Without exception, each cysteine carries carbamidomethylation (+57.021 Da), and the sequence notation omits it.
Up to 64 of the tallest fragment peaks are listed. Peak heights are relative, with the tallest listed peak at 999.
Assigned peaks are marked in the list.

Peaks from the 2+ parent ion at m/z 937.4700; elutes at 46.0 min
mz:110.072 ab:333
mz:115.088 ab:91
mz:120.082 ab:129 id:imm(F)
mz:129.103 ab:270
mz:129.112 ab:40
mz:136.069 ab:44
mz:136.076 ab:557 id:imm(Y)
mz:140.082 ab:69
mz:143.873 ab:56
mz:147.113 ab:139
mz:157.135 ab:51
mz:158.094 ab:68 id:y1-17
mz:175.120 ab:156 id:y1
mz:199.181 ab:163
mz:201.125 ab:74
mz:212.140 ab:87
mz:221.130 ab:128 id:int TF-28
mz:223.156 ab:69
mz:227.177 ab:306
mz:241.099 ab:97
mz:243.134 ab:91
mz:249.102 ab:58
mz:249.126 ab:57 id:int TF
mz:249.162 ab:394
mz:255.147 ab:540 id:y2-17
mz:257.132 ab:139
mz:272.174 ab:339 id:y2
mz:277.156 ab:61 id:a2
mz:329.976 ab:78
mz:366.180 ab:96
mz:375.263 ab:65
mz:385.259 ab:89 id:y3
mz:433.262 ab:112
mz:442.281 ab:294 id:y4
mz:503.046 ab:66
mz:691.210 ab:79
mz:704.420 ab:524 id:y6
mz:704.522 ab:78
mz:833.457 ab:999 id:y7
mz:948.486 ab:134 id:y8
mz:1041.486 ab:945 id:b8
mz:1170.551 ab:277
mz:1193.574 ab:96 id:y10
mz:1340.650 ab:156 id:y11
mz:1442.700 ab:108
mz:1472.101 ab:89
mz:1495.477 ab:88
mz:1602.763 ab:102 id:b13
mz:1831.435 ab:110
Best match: (ac)-YVKTFNMDEYVGLPR
Match probability: 99%
Intensity explained: 58% | Bonds covered: 9 of 14 | Neutral mass: 1872.925 Da

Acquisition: Organism of origin: Homo sapiens. Digestion was done with trypsin. Frag. method: HCD.